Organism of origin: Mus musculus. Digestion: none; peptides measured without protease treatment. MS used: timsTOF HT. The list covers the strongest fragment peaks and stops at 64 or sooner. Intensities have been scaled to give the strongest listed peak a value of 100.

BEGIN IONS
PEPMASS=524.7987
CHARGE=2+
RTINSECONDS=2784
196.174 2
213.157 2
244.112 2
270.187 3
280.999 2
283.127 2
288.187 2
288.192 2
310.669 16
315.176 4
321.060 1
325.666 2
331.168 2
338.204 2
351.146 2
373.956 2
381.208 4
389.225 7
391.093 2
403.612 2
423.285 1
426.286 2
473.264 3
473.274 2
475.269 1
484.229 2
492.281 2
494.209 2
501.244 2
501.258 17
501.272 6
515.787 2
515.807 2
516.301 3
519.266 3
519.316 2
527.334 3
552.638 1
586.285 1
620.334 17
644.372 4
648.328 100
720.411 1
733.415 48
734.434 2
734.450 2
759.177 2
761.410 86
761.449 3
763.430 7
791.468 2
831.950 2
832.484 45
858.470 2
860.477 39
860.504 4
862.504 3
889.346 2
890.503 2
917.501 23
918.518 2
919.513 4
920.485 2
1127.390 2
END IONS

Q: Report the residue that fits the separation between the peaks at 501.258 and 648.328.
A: Difference 147.070, in line with phenylalanine (F) (residue mass 147.068).

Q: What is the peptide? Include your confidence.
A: RGTWFLVGL [confident, 99%]

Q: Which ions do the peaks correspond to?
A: b5 = 648.328; b6 = 761.410; a6 = 733.415; a7 = 832.484; b7 = 860.477; b8 = 917.501; b4 = 501.258; a5 = 620.334; b3 = 315.176; b6++ = 381.208; a4 = 473.264; b4-NH3 = 484.229; y3 = 288.192

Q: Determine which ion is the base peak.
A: What appears at m/z 648.328 is b5, namely the first 5 residues (RGTWF), charge 1+.

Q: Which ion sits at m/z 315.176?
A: The peak at m/z 315.176 is b3: the first 3 residues (RGT), charge 1+.

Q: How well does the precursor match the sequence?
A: The deviation from the calculated m/z of 524.8006 is -3.5 ppm.